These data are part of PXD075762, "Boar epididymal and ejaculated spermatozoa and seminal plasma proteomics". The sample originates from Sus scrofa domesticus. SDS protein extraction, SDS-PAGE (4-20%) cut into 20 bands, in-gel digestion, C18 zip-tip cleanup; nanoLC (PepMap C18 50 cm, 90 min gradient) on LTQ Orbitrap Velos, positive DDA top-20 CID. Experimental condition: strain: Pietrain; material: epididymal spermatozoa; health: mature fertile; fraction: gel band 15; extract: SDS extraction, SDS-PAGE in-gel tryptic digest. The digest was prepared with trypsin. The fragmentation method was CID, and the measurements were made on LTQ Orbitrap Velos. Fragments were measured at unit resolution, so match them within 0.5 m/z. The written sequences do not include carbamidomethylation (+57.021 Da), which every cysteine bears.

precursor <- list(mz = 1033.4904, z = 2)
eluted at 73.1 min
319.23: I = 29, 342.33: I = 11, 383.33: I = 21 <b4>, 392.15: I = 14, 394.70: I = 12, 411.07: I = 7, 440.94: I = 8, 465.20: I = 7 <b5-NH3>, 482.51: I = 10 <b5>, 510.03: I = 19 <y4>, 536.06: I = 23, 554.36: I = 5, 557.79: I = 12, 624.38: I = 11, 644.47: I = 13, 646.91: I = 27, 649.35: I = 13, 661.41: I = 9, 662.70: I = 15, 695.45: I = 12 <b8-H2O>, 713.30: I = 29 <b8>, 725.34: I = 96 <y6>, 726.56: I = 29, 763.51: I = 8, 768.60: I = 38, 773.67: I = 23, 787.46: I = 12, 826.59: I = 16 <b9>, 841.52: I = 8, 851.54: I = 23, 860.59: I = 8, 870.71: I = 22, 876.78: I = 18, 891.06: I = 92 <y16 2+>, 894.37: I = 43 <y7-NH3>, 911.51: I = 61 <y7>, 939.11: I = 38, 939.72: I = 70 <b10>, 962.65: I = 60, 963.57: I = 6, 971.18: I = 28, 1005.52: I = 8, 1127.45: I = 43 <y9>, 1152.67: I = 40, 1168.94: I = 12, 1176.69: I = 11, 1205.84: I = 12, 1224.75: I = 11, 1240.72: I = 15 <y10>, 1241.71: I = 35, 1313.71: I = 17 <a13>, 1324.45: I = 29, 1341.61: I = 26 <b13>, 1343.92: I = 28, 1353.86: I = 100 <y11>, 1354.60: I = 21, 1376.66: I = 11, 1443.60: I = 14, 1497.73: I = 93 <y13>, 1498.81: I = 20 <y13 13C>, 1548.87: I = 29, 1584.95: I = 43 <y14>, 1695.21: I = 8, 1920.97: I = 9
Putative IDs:
1. GDIPVSGSLLTDWSQDTM(+15.99)K - 99%
Modified residues: oxidation on M18
Monoisotopic mass: 2064.9674 Da
Precursor error: -0.6 ppm
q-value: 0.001
Neutral mass: 2064.966 Da
Specificity: one end was not made by the enzyme
Order not shown by the fragments: G1-I3, G7-S8, T11-D12, S14-Q15, D16-K19